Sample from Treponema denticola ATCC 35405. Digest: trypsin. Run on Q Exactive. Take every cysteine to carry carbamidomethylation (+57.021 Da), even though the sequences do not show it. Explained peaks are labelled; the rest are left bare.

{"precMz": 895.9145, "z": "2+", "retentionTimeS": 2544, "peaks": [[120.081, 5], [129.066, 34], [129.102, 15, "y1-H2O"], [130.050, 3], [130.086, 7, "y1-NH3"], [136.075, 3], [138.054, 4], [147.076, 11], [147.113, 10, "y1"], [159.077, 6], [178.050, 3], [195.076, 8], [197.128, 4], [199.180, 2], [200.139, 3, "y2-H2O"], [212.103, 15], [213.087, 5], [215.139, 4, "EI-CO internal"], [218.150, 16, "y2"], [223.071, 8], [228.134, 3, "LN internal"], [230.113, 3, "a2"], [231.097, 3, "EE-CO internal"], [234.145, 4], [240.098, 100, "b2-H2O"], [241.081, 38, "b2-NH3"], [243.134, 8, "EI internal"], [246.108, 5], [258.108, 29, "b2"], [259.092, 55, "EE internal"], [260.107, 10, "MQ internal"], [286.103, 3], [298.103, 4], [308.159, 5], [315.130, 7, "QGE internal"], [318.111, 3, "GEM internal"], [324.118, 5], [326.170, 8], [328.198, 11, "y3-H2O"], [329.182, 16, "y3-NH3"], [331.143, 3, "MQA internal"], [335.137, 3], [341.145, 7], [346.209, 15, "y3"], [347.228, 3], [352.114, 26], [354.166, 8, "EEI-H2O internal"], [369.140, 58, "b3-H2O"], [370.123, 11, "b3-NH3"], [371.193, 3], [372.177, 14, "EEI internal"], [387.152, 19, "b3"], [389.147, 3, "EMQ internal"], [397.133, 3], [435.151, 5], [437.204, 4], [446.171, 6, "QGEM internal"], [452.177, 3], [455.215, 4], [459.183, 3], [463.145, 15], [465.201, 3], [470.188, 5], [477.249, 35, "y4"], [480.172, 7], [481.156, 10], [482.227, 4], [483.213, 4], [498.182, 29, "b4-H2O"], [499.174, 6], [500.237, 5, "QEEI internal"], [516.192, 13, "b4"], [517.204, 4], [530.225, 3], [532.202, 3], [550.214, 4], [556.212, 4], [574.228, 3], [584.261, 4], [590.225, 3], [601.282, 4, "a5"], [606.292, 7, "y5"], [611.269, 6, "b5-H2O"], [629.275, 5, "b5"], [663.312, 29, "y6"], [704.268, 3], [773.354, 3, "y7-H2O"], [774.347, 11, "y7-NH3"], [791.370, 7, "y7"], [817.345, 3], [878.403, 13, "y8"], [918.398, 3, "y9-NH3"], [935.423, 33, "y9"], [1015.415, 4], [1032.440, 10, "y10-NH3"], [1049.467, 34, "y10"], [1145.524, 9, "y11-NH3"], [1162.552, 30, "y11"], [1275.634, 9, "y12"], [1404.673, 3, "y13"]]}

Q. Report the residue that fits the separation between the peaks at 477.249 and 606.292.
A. Gap: 129.043 | Match: glutamate (E) | Residue mass: 129.043

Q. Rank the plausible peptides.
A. EQEEILNGSQGEMQAK (prob. 99%)